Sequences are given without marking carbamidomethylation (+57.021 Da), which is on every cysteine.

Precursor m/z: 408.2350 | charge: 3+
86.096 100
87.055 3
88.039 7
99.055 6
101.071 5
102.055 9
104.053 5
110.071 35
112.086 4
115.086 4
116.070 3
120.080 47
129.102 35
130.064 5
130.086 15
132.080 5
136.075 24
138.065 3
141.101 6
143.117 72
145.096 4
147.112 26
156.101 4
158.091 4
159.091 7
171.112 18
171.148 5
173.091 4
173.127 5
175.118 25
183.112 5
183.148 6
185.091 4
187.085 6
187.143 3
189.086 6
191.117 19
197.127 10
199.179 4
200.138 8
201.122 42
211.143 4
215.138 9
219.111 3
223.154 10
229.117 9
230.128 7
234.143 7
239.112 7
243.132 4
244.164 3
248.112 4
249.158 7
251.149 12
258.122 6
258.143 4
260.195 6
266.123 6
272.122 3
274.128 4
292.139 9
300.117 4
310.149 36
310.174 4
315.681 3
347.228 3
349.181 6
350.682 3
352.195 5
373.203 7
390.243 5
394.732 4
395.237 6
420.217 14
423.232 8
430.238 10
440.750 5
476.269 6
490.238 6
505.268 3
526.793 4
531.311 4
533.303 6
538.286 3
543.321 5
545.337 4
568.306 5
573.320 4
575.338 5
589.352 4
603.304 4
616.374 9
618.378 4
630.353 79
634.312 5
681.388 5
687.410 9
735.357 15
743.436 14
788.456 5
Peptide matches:
1. AVATHLPLASSR [0.99]
Modified residues: none; Theoretical neutral mass: 1221.6830 Da; Precursor mass error: +0.2 ppm; Matched intensity: 42%; Observed mass: 1221.683 Da; Order not shown by the fragments: A1-V2, A3-T4
Peak labels: 86.096 [Imm-L/I] | 110.071 [Imm-H] | 112.086 [Imm-R-NH3] | 143.117 [a2] | 158.091 [y1-NH3] | 171.112 [b2] | 175.118 [y1] | 292.139 [internal ATH-H2O] | 310.149 [internal ATH] | 315.681 [y6 2+] | 349.181 [y3] | 352.195 [internal THL] | 420.217 [y4] | 423.232 [internal ATHL] | 440.750 [y8 2+] | 526.793 [y10 2+] | 533.303 [y5] | 630.353 [y6] | 743.436 [y7]

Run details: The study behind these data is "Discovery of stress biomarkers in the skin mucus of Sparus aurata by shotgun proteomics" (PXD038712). Origin (species): Sparus aurata. Experimental condition: material: skin mucus; treatment: hypoxia. Proteins were cut into peptides with trypsin. The mass spectrometer used for acquisition was Q Exactive.